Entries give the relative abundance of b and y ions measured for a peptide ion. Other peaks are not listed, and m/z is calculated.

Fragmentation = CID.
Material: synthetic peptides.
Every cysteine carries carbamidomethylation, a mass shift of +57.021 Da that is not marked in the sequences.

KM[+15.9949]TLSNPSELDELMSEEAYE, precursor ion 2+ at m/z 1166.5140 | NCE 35
377.1853/1 [b3]
382.1609/4 [y3]
490.2694/5 [b4]
511.2035/6 [y4]
559.2816/10 [b10++]
577.3014/11 [b5]
640.2460/7 [y5]
681.3163/2 [b12++]
691.3444/43 [b6]
727.2781/21 [y6]
737.8583/4 [b13++]
788.3971/6 [b7]
803.3786/8 [b14++]
858.3186/23 [y7]
875.4291/14 [b8]
911.4159/7 [b16++]
971.4026/25 [y8]
975.9372/33 [b17++]
1004.4717/48 [b9]
1011.4557/72 [b18++]
1092.9874/100 [b19++]
1100.4452/16 [y9]
1117.5558/44 [b10]
1215.4722/9 [y10]
1232.5828/25 [b11]
1328.5563/19 [y11]
1361.6254/38 [b12]
1457.5989/12 [y12]
1474.7094/57 [b13]
1544.6309/2 [y13]
1605.7499/87 [b14]
1641.6836/51 [y14]
1692.7819/14 [b15]
1755.7266/9 [y15]
1821.8245/18 [b16]
1842.7585/8 [y16]
1950.8671/9 [b17]
1955.8427/1 [y17]

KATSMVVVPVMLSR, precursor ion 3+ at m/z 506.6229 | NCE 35
175.1190/3 [y1]
188.1212/1 [y3++]
200.1394/1 [b2]
253.6414/1 [y4++]
260.1334/1 [b5++]
262.1510/5 [y2]
301.1870/1 [b3]
303.1756/1 [y5++]
309.6676/1 [b6++]
351.7020/100 [y6++]
359.2018/20 [b7++]
375.2350/6 [y3]
388.2191/2 [b4]
401.2362/12 [y7++]
408.7360/51 [b8++]
450.7704/3 [y8++]
457.2624/10 [b9++]
500.3046/1 [y9++]
519.2595/2 [b5]
572.3168/5 [b11++]
605.3439/6 [y5]
609.3409/1 [y11++]
618.3279/9 [b6]
628.8589/6 [b12++]
672.3749/5 [b13++]
695.3832/1 [y13++]
702.3967/87 [y6]
717.3964/46 [b7]
801.4651/4 [y7]
816.4648/43 [b8]
900.5335/1 [y8]
913.5176/1 [b9]
1012.5859/1 [b10]
1130.6425/1 [y10]
1143.6265/1 [b11]

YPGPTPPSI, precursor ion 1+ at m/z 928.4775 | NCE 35
261.1234/1 [b2]
316.1867/6 [y3]
318.1448/1 [b3]
413.2395/100 [y4]
415.1976/1 [b4]
514.2871/3 [y5]
516.2453/10 [b5]
611.3399/5 [y6]
613.2980/1 [b6]
668.3614/26 [y7]
710.3508/1 [b7]
765.4141/24 [y8]
797.3828/8 [b8]

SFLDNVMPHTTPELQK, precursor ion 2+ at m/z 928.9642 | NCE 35
275.1714/1 [y2]
348.1918/1 [b3]
388.2554/3 [y3]
463.2187/2 [b4]
477.2562/1 [y8++]
517.2980/2 [y4]
521.2448/1 [b9++]
525.7825/3 [y9++]
577.2617/2 [b5]
591.3028/2 [y10++]
614.3508/22 [y5]
622.2924/1 [b11++]
640.8370/1 [y11++]
676.3301/13 [b6]
697.8585/12 [y12++]
715.3985/14 [y6]
755.3719/7 [y13++]
807.3705/11 [b7]
811.9140/10 [y14++]
816.4462/9 [y7]
855.9114/4 [b15++]
885.4482/2 [y15++]
904.4233/4 [b8]
953.5051/8 [y8]
1041.4822/5 [b9]
1050.5579/100 [y9]
1142.5299/10 [b10]
1181.5983/42 [y10]
1243.5776/15 [b11]
1280.6667/5 [y11]
1340.6304/1 [b12]
1394.7097/3 [y12]
1469.6730/5 [b13]
1509.7366/3 [y13]
1582.7570/5 [b14]
1622.8207/1 [y14]
1710.8156/3 [b15]

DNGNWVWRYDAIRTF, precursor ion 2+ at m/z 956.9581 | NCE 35
287.0986/1 [b3]
401.1415/1 [b4]
423.2350/2 [y3]
514.7385/1 [b8++]
521.2775/1 [y8++]
536.3191/1 [y4]
587.2208/1 [b5]
607.3562/28 [y5]
614.3171/1 [y9++]
653.7836/1 [b10++]
686.2892/1 [b6]
689.3022/1 [b11++]
722.3832/3 [y6]
756.8909/2 [y11++]
813.9124/1 [y12++]
823.8948/7 [b13++]
842.4232/5 [y13++]
872.3686/1 [b7]
874.4186/4 [b14++]
885.4465/4 [y7]
899.4446/100 [y14++]
1028.4697/1 [b8]
1041.5476/1 [y8]
1191.5330/6 [b9]
1227.6270/1 [y9]
1306.5599/25 [b10]
1377.5970/1 [b11]
1490.6812/3 [b12]
1512.7747/1 [y11]

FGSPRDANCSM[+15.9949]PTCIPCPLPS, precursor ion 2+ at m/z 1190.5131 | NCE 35
389.1819/2 [b4]
413.2395/9 [y4]
545.2831/2 [b5]
546.7300/1 [b10++]
573.2701/2 [y5]
620.2477/1 [b11++]
660.3100/6 [b6]
668.7741/1 [b12++]
670.3229/52 [y6]
719.2979/1 [b13++]
731.3471/8 [b7]
783.4069/12 [y7]
845.3900/8 [b8]
855.8553/3 [b15++]
904.3817/2 [b16++]
943.4376/7 [y8]
984.3970/12 [b17++]
996.4257/3 [y17++]
1005.4207/6 [b9]
1032.9233/6 [b18++]
1044.9521/30 [y18++]
1088.4681/7 [y19++]
1092.4528/8 [b10]
1116.9789/4 [y20++]
1137.9918/9 [b20++]
1141.5381/48 [y10]
1239.4882/54 [b11]
1288.5735/4 [y11]
1336.5409/2 [b12]
1375.6055/4 [y12]
1437.5885/6 [b13]
1535.6361/4 [y13]
1597.6193/10 [b14]
1649.6791/3 [y14]
1710.7032/100 [b15]
1720.7162/4 [y15]
1967.7867/12 [b17]

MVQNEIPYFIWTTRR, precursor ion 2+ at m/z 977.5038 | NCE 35
331.2201/3 [y2]
359.1747/8 [b3]
432.2677/3 [y3]
473.2177/12 [b4]
490.2773/3 [y7++]
533.3154/6 [y4]
571.8089/1 [y8++]
602.2603/59 [b5]
620.3353/30 [y9++]
676.8773/100 [y10++]
715.3444/11 [b6]
719.3947/13 [y5]
741.3986/12 [y11++]
798.4201/14 [y12++]
812.3971/5 [b7]
832.4788/16 [y6]
862.4493/25 [y13++]
890.4480/5 [b14++]
911.9836/18 [y14++]
1122.5288/4 [b9]
1142.6106/4 [y8]
1235.6129/5 [b10]
1239.6633/79 [y9]
1352.7473/10 [y10]
1421.6923/5 [b11]
1481.7899/2 [y11]
1595.8329/3 [y12]
1779.8887/35 [b14]
1822.9598/1 [y14]

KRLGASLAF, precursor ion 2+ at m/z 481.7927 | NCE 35
166.0863/30 [y1]
228.1581/1 [b4++]
237.1234/28 [y2]
263.6766/2 [b5++]
285.2033/8 [b2]
350.2074/16 [y3]
363.7347/20 [b7++]
398.2874/4 [b3]
399.2532/100 [b8++]
417.7452/2 [y8++]
437.2395/6 [y4]
455.3089/4 [b4]
508.2766/1 [y5]
526.3460/12 [b5]
565.2980/1 [y6]
613.3780/6 [b6]
678.3821/4 [y7]
726.4621/47 [b7]
797.4992/29 [b8]
834.4832/6 [y8]

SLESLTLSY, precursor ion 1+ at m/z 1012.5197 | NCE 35
330.1660/5 [b3]
382.1973/1 [y3]
417.1980/3 [b4]
483.2449/6 [y4]
530.2820/13 [b5]
596.3290/7 [y5]
631.3297/32 [b6]
683.3610/11 [y6]
744.4138/74 [b7]
812.4036/14 [y7]
831.4458/100 [b8]

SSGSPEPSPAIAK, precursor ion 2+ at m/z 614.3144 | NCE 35
175.0713/1 [b2]
218.1499/5 [y2]
232.0928/1 [b3]
319.1248/21 [b4]
331.2340/1 [y3]
342.2080/1 [y7++]
402.2711/1 [y4]
406.7292/1 [y8++]
416.1776/1 [b5]
455.2556/90 [y9++]
498.7717/7 [y10++]
499.3239/10 [y5]
527.2824/18 [y11++]
545.2202/13 [b6]
570.7984/1 [y12++]
586.3559/2 [y6]
642.2729/1 [b7]
683.4086/52 [y7]
729.3050/2 [b8]
812.4512/5 [y8]
826.3577/1 [b9]
897.3948/1 [b10]
909.5040/100 [y9]
996.5360/2 [y10]
1010.4789/10 [b11]
1053.5575/4 [y11]
1081.5160/3 [b12]
1140.5895/1 [y12]